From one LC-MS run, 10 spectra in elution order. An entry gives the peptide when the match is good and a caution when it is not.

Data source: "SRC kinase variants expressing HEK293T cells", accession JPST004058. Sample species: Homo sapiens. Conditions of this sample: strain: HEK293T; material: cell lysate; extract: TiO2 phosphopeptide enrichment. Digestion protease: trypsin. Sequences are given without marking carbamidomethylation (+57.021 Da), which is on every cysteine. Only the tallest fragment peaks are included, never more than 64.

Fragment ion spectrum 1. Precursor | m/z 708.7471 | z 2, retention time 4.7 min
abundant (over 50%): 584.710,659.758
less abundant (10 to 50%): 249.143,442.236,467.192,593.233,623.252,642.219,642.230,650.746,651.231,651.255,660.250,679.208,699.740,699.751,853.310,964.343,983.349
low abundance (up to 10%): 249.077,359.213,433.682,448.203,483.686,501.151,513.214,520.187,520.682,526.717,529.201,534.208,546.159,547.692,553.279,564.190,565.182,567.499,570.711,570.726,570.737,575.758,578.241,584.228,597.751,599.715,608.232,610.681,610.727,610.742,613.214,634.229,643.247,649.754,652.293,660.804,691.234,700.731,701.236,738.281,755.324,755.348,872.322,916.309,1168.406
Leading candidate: SDQDS(ph)DSDQPSR - outside chance; else SDQDSDSDQPS(ph)R - outside chance; else SDQDSDS(ph)DQPSR - outside chance
Ions assigned for the leading candidate: 659.758 [precursor-98^2], 699.740 [precursor-18^2]

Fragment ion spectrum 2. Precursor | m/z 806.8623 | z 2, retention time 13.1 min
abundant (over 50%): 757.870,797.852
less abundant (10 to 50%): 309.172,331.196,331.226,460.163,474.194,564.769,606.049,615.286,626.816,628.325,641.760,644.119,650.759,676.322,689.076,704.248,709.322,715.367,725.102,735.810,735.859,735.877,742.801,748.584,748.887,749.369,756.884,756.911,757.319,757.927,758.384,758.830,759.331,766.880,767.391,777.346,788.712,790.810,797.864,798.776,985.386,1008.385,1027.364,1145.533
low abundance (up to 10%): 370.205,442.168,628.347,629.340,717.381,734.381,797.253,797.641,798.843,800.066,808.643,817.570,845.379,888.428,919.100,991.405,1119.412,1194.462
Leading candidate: KGTT(ph)PPRS(ph)PEASPK - uncertain; else KGT(ph)TPPRS(ph)PEASPK - outside chance
From protein: Junctophilin-1 (JPH1, Q9HDC5)
Ions assigned for the leading candidate: 331.196 [y3], 628.325 [y6], 1145.533 [y10], 742.801 [y13^2], 985.386 [b8], 641.760 [b11^2], 370.205 [b4-98], 1194.462 [b10-17], 757.870 [precursor-98^2], 797.852 [precursor-18^2]

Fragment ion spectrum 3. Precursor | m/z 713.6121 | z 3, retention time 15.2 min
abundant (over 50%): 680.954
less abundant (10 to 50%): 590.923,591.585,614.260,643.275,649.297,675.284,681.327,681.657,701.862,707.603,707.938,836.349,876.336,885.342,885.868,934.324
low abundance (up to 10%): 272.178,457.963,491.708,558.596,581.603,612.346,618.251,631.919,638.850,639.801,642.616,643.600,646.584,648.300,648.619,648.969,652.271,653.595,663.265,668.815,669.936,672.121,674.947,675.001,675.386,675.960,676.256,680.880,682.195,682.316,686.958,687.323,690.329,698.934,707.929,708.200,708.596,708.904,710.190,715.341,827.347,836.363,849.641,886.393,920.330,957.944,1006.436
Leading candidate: NSS(ph)PEDRYEEQERS(ph)PR - outside chance; else NSS(ph)PEDRY(ph)EEQERSPR - outside chance; else NS(ph)SPEDRYEEQERS(ph)PR - outside chance
Ions assigned for the leading candidate: 885.868 [y13^2], 590.923 [y13^3], 646.584 [y14^3], 710.190 [b6], 934.324 [b14^2], 885.342 [b14-98^2], 680.954 [precursor-98^3], 707.603 [precursor-18^3], 707.938 [precursor-17^3]

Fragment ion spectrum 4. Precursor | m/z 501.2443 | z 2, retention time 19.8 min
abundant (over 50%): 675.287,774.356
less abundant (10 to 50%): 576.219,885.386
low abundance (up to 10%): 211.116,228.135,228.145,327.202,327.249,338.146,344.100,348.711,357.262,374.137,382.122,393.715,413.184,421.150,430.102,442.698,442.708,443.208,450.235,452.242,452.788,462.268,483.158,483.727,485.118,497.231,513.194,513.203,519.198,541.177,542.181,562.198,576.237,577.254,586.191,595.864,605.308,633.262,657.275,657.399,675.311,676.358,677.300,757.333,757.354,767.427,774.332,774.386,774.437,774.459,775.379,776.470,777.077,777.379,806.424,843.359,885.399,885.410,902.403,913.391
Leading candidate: VQVVGTY(ph)R - secure
Chemical formula: C41H69N12O15P; From protein: DNA replication licensing factor MCM3 (MCM3, P25205)
Ions assigned: 519.198 [y3], 576.219 [y4], 675.287 [y5], 338.146 [y5^2], 774.356 [y6], 228.135 [b2], 327.202 [b3], 657.275 [y5-18], 757.333 [y6-17], 885.386 [y7-17], 442.708 [y7-18^2]

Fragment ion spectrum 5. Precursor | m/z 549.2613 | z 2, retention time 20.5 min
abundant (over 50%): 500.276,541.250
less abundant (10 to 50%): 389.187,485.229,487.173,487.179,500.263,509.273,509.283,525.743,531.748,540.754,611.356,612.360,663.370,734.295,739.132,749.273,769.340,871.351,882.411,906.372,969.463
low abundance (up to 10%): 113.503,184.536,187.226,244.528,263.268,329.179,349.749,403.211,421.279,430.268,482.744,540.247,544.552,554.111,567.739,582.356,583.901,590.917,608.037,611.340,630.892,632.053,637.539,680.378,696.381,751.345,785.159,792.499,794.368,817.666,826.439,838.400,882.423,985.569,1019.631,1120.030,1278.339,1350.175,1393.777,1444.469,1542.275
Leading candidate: QSLHTY(ph)LR - favoured
Ions assigned: 769.340 [y5], 882.423 [y6], 969.463 [y7], 485.229 [y7^2], 329.179 [b3], 906.372 [b7-17], 500.276 [precursor-98^2], 540.247 [precursor-18^2], 540.754 [precursor-17^2]

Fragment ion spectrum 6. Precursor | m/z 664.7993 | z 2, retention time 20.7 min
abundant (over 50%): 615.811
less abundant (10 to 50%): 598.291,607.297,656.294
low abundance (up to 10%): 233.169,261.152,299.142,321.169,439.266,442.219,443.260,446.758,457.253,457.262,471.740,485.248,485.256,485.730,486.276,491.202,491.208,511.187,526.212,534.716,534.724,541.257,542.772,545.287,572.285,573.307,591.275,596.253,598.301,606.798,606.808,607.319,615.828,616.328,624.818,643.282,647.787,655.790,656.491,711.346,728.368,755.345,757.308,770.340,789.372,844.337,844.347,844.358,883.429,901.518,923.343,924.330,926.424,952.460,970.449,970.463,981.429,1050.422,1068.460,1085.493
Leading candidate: FLSHSTDS(ph)LNK - probable; else FLSHST(ph)DSLNK - outside chance
Chemical formula: C54H86N15O22P; From protein: A-kinase anchor protein 13 (AKAP13, Q12802)
Ions assigned for the leading candidate: 261.152 [y2], 757.308 [y6], 844.347 [y7], 491.208 [y8^2], 591.275 [y10^2], 485.248 [b4], 572.285 [b5], 1068.460 [b9], 534.724 [b9^2], 443.260 [y4-98], 883.429 [y8-98], 442.219 [y8-98^2], 526.212 [y9-17^2], 770.340 [b7-18], 970.463 [b9-98], 1050.422 [b9-18], 485.730 [b9-98^2], 233.169 [a2], 615.811 [precursor-98^2], 655.790 [precursor-18^2], 656.294 [precursor-17^2]

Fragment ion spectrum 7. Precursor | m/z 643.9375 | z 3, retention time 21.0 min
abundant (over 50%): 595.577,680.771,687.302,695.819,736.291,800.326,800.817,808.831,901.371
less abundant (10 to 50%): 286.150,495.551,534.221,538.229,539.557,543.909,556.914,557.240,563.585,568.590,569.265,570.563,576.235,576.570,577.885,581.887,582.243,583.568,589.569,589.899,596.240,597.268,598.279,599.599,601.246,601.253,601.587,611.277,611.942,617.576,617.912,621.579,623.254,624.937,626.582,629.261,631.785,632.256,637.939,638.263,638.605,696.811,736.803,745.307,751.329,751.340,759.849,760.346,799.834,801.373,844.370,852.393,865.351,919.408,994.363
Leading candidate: GAGQQQS(ph)QEMMEVDRR - probable
Chemical formula: C71H121N26O31PS2; From protein: Protein phosphatase 1 regulatory subunit 7 (PPP1R7, Q15435)
Ions assigned: 597.268 [y9^2], 680.771 [y10^2], 808.831 [y12^2], 582.243 [y13^3], 901.371 [y14^2], 601.246 [y14^3], 994.363 [b9], 919.408 [y7-17], 631.785 [y10-98^2], 695.819 [y11-98^2], 736.291 [y11-17^2], 759.849 [y12-98^2], 800.326 [y12-17^2], 611.277 [precursor-98^3], 638.263 [precursor-17^3], 760.346 [y12-98^2+i]

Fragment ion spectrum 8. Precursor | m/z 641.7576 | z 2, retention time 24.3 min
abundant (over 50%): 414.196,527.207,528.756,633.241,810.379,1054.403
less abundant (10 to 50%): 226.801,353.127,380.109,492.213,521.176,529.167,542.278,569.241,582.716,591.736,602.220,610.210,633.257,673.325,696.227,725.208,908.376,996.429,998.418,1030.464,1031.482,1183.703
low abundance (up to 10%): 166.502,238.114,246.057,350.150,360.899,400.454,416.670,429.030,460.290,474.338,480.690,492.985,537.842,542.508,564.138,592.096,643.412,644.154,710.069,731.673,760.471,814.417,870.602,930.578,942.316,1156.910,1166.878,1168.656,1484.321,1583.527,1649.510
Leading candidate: TQY(ph)HMGYFR - probable
Chemical formula: C55H76N15O17PS; From protein: Histone PARylation factor 1 (HPF1, Q9NWY4)
Ions assigned: 542.278 [y4], 673.325 [y5], 810.379 [y6], 527.207 [y7^2], 610.210 [b4], 582.716 [y8-17^2], 633.241 [precursor-17^2]

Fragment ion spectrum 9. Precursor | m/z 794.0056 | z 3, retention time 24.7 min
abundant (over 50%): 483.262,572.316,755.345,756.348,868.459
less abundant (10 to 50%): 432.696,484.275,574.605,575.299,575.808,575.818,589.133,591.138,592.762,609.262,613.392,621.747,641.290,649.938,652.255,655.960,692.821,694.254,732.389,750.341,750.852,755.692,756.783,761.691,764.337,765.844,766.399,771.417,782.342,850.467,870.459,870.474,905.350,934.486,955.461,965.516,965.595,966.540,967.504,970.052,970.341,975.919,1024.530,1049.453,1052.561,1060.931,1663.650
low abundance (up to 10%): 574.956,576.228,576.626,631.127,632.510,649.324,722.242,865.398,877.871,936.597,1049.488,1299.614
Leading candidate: EHYPVSS(ph)PSS(ph)PSPPAQPGGVSR - uncertain; else EHYPVS(ph)SPSS(ph)PSPPAQPGGVSR - outside chance; else EHYPVSS(ph)PS(ph)SPSPPAQPGGVSR - outside chance
Ions assigned for the leading candidate: 572.316 [y6], 771.417 [y8], 868.459 [y9], 965.516 [y10], 483.262 [y10^2], 1052.561 [y11], 575.299 [y12^2], 750.852 [y15^2], 877.871 [y17^2], 975.919 [y19^2], 756.783 [b13^2], 850.467 [y9-18], 782.342 [b7-98]

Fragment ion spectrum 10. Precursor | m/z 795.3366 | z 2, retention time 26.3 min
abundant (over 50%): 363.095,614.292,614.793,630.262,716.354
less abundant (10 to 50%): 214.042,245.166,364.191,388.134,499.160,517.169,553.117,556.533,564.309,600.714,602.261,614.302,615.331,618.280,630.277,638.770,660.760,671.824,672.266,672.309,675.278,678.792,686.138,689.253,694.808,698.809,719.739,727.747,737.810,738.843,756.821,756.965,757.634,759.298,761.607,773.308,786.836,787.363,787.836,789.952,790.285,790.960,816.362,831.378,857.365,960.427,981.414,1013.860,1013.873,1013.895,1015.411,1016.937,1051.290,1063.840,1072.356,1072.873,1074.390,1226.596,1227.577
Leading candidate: SCDPGLEDPCGLNR - probable
Chemical formula: C62H100N20O25S2; From protein: Exportin-5 (XPO5, Q9HAV4)
Ions assigned: 716.354 [y6], 831.378 [y7], 960.427 [y8], 1227.577 [y11], 614.292 [y11^2], 363.095 [b3], 517.169 [b5], 630.262 [b6], 759.298 [b7], 602.261 [y5-17], 499.160 [b5-18], 786.836 [precursor-17^2], 614.793 [y11^2+i]